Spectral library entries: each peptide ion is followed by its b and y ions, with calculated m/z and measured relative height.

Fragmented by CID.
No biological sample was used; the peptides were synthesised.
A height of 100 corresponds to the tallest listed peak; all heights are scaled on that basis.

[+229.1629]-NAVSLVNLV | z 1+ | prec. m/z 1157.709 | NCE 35
344.213 3 b1
415.250 8 b2
514.319 19 b3
601.351 18 b4
714.435 36 b5
813.503 63 b6
814.503 3 y8
927.546 52 b7
1040.630 100 b8

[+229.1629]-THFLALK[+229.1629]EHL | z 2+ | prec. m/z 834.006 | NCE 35
269.161 4 y2
331.218 15 b1
398.203 3 y3
400.237 1 b5^2
468.277 16 b2
470.295 1 y6^2
526.837 1 y7^2
600.371 6 y8^2
615.345 35 b3
635.408 35 b7^2
668.901 17 y9^2
699.929 92 b8^2
728.429 38 b4
755.461 66 y4
768.459 100 b9^2
799.466 31 b5
868.545 26 y5
912.550 18 b6
939.582 42 y6
1052.667 37 y7
1199.735 28 y8
1269.808 7 b7
1336.794 23 y9
1398.851 11 b8

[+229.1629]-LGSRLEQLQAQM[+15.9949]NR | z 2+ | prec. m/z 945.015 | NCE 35
289.162 2 y2
564.256 2 y4
627.872 5 b9^2
635.293 10 y5
643.409 18 b4
701.865 15 y11^2
727.420 15 b11^2
745.381 2 y12^2
756.493 10 b5
763.352 2 y6
773.891 5 y13^2
800.938 8 b12^2
857.959 22 b13^2
876.436 8 y7
885.536 100 b6
1004.494 50 y8
1013.594 8 b7
1126.678 10 b8
1133.537 2 y9
1246.621 8 y10
1254.737 15 b9
1325.774 10 b10
1453.832 10 b11
1489.754 2 y12
1600.868 2 b12
1714.911 18 b13

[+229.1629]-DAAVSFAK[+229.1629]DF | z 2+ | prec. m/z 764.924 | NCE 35
345.197 12 b1
416.234 10 b2
487.271 20 b3
586.340 17 b4
624.871 19 b8^2
638.371 6 y3
673.372 9 b5
682.385 100 b9^2
709.408 10 y4
820.440 4 b6
856.477 8 y5
891.477 5 b7
943.509 28 y6
1042.577 13 y7
1113.614 8 y8
1184.651 11 y9

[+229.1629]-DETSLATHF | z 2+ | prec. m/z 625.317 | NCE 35
303.145 37 y2
345.197 4 b1
388.701 2 y7^2
404.193 15 y3
474.240 14 b2
475.230 9 y4
542.777 87 b8^2
575.287 5 b3
588.314 4 y5
662.319 9 b4
675.346 1 y6
775.404 21 b5
776.394 13 y7
846.441 55 b6
905.436 4 y8
947.488 100 b7

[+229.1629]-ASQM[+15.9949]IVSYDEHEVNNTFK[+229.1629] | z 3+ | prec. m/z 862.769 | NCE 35
301.207 4 b1
376.276 36 y1
516.298 7 b3
523.344 31 y2
609.327 20 y8^2
624.392 24 y3
663.333 9 b4
673.849 47 y9^2
731.362 11 y10^2
738.435 22 y4
753.858 38 b11^2
776.417 18 b5
812.894 22 y11^2
818.380 100 b12^2
852.478 67 y5
856.410 4 y12^2
867.914 9 b13^2
875.486 16 b6
905.944 4 y13^2
924.935 22 b14^2
951.546 58 y6
962.518 9 b7
981.957 20 b15^2
1032.481 16 b16^2
1080.589 38 y7
1106.015 7 b17^2
1125.581 4 b8
1143.549 4 y17^2
1217.648 7 y8
1240.608 38 b9
1346.690 4 y9
1369.651 24 b10
1461.717 2 y10

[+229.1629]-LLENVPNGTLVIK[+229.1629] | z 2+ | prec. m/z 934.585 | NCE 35
343.254 12 b1
376.276 26 y1
456.338 12 b2
489.360 20 y2
535.842 1 y8^2
585.381 20 b3
588.428 14 y3
699.424 51 b4
701.512 14 y4
798.492 41 b5
802.560 6 y5
859.581 41 y6
895.545 4 b6
973.624 5 y7
1009.588 4 b7
1066.609 1 b8
1070.677 100 y8
1167.657 2 b9
1169.745 43 y9
1280.741 4 b10
1283.788 5 y10
1379.810 5 b11
1412.831 4 y11
1492.894 6 b12
1525.915 2 y12

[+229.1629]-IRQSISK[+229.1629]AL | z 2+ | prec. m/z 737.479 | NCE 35
343.254 4 b1
357.727 1 b4^2
457.785 7 b6^2
488.305 2 y7^2
499.355 8 b2
560.397 5 y3
566.356 3 y8^2
627.414 9 b3
636.414 38 b7^2
647.429 12 y4
671.932 100 b8^2
714.446 21 b4
760.513 2 y5
827.530 4 b5
847.545 6 y6
914.562 3 b6
975.604 13 y7
1131.705 3 y8

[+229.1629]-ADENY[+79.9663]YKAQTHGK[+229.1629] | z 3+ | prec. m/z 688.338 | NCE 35
285.682 33 y3^2
301.207 2 b1
336.206 14 y4^2
376.276 23 y1
400.235 6 y5^2
416.234 5 b2
433.297 99 y2
435.753 10 y6^2
499.801 2 y7^2
545.277 20 b3
570.356 63 y3
581.333 3 y8^2
597.258 9 b7^2
632.776 13 b8^2
659.320 26 b4
671.404 100 y4
696.805 16 b9^2
702.847 4 y9^2
747.329 9 b10^2
759.869 5 y10^2
799.462 13 y5
815.859 26 b11^2
824.390 2 y11^2
844.369 9 b12^2
870.500 17 y6
881.904 4 y12^2
902.349 1 b5
1065.413 1 b6
1161.658 1 y8
1193.508 7 b7
1264.545 6 b8
1392.603 6 b9
1493.651 1 b10

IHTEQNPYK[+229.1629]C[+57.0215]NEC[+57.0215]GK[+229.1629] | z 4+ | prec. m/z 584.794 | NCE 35
251.150 5 b2
297.168 9 y3^2
352.198 3 b3
362.175 8 b6^2
376.276 14 y1
410.701 11 b7^2
418.710 5 y5^2
433.297 48 y2
447.577 8 b9^3
451.905 2 y7^3
481.241 6 b4
492.233 11 b8^2
498.726 27 y6^2
500.920 5 b10^3
506.260 10 y8^3
538.611 100 y9^3
576.625 51 y10^3
593.328 48 y3
609.299 9 b5
619.311 4 y11^3
635.292 11 b13^3
654.300 8 b14^3
662.326 13 y12^3
670.862 55 b9^2
677.355 58 y7^2
696.008 9 y13^3
722.370 10 y4
723.342 43 b6
741.694 7 y14^3
750.877 14 b10^2
758.886 10 y8^2
807.413 17 y9^2
807.898 27 b11^2
820.395 2 b7
836.413 5 y5
864.434 3 y10^2
872.420 19 b12^2
983.458 1 b8
996.444 3 y6